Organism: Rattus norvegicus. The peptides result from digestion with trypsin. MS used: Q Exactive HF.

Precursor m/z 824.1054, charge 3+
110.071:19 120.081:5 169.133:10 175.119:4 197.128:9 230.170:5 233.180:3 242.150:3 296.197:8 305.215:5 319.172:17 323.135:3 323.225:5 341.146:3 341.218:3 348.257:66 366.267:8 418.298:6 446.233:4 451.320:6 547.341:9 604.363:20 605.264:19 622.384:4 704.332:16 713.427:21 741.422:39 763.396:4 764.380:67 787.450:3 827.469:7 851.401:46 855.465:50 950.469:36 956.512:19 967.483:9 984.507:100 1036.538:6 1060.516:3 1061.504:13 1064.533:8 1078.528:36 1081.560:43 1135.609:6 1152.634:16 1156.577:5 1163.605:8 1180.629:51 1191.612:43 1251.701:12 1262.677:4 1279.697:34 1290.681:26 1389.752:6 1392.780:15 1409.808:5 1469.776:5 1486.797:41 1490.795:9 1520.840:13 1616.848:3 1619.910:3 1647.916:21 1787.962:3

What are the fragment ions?
110.071 → imm H
120.081 → imm F
169.133 → internal PV-CO
175.119 → y1
197.128 → internal PV
242.150 → internal LQ
296.197 → internal PVV
305.215 → cleaved tag
319.172 → y3
323.135 → internal NEP-H2O
341.146 → internal NEP
341.218 → internal VLQ
418.298 → b1
547.341 → b2
604.363 → b3
605.264 → y6
704.332 → y7
713.427 → a4
741.422 → b4
827.469 → a5
851.401 → y8
855.465 → b5
950.469 → y9
956.512 → a6
967.483 → b6-NH3
984.507 → b6
1060.516 → y10-H2O
1061.504 → y10-NH3
1064.533 → b7-NH3
1078.528 → y10
1081.560 → b7
1152.634 → a8
1163.605 → b8-NH3
1180.629 → b8
1191.612 → y11
1251.701 → a9
1262.677 → b9-NH3
1279.697 → b9
1290.681 → y12
1389.752 → y13
1392.780 → b10
1469.776 → y14-NH3
1486.797 → y14
1520.840 → b11
1619.910 → b12

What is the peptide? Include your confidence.
(+304.21)-LEGHNEPVVLQVFVGNDSGR [firm]